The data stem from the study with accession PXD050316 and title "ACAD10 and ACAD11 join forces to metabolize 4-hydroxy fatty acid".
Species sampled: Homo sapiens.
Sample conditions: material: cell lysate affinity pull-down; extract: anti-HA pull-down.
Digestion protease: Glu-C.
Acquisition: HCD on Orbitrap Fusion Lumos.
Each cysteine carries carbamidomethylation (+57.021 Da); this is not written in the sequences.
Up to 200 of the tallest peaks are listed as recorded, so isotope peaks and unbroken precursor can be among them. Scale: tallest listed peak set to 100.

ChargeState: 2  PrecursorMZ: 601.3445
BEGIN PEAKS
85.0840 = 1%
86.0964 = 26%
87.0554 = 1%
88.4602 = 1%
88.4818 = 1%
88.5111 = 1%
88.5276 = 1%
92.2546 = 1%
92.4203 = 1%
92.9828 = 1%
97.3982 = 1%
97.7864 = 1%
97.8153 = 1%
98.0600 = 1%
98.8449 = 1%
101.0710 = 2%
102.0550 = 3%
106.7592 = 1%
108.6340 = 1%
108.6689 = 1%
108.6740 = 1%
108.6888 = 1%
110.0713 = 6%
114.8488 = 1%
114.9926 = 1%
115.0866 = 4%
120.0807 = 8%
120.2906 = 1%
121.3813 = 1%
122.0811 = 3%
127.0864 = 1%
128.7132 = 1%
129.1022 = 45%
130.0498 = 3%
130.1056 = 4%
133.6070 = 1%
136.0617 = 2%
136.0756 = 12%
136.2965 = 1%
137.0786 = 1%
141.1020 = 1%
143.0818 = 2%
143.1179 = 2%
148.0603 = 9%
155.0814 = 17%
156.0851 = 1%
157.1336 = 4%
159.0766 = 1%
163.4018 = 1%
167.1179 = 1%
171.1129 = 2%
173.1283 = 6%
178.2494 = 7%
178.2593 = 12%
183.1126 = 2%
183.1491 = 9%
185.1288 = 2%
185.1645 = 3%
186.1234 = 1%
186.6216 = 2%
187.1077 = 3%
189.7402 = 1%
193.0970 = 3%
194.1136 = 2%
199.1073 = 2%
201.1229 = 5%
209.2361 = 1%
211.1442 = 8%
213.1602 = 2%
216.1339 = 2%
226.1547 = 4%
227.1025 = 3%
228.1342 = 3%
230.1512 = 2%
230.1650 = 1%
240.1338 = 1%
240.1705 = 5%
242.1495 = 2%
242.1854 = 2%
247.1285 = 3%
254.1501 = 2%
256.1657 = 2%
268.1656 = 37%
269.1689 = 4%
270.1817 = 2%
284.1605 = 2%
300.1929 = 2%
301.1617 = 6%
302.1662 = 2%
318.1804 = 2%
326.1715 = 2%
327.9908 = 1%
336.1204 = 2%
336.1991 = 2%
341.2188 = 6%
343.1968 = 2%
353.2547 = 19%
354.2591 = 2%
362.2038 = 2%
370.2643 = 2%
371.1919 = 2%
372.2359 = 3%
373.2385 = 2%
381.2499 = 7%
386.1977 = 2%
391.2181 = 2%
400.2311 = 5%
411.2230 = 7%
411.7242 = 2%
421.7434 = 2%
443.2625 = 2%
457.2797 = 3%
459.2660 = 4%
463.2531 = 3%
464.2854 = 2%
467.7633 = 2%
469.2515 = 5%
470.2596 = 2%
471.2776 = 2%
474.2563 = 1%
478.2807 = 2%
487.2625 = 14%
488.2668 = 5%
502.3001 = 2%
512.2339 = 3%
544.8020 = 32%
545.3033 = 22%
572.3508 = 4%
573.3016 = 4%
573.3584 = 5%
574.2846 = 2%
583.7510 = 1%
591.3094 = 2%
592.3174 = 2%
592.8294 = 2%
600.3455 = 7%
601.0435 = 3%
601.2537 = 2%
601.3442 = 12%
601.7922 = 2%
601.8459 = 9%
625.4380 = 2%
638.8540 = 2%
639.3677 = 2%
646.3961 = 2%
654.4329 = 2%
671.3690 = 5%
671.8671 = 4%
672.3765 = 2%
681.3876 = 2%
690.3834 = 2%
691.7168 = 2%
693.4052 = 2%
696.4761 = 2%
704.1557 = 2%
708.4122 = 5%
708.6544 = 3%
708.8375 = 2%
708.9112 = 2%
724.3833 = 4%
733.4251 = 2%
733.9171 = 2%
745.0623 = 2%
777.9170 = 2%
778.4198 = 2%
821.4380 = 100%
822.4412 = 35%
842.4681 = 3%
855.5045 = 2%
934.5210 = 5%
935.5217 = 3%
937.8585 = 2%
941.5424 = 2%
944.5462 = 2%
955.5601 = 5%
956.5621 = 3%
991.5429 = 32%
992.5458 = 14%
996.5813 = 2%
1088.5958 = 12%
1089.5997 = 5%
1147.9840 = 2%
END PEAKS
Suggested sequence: no peptide assigned